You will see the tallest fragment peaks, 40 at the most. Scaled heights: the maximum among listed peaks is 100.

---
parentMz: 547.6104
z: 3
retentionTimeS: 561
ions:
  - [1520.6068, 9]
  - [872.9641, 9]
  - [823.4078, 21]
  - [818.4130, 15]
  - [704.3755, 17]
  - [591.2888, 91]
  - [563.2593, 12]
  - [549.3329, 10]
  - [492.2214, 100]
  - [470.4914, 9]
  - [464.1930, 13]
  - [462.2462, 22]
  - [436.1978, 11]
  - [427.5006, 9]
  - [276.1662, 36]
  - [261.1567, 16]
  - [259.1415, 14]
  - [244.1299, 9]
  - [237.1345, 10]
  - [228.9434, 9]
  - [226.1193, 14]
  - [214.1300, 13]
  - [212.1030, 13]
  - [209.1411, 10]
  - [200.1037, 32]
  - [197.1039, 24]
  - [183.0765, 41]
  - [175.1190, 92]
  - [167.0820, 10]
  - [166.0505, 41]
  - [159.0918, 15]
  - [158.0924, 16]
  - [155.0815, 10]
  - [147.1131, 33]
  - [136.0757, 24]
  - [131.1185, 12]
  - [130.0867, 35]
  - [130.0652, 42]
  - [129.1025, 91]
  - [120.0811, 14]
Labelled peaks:
y1: 147.11
y2: 261.16
y7: 823.41
b2: 214.13
b4: 492.22
b5: 591.29
b6: 704.38
b7: 818.41
y1-H2O: 129.10
y1-NH3: 130.09
y2-NH3: 244.13
b2-NH3: 197.10
int. PNDH: 464.19
int. PNDHV: 563.26
immonium Y: 136.08
Assignment: GRYDVINPNDHVNK, probability 0.99
Modifications: none | Chemical formula: C70H109N23O23 | Bond coverage: 7 of 13 | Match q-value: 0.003 | Precursor neutral mass: 1639.809 Da

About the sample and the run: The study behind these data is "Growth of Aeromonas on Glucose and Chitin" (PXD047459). Organisms in this study: Aeromonas bestiarum and Aeromonas rivuli. Two Aeromonas strains found in drinking water distribution systems were grown in biological triplicate shake flasks on M9 minimal medium with either glucose or amorphous chitin as the sole carbon (and, for chitin, nitrogen) source. Cell pellets and culture supernatants (secretome) were harvested at the growth plateau and analysed by label-free quantitative shotgun proteomics. The aim was to find the enzymes, transporters and pathways used to degrade and use chitin. Conditions of this sample: strain: DSM 13956; material: culture supernatant (secretome); medium: M9 minimal medium with amorphous chitin 0.5 g/L. The peptides result from digestion with trypsin. Precursors were fragmented using HCD; instrument: Q Exactive HF.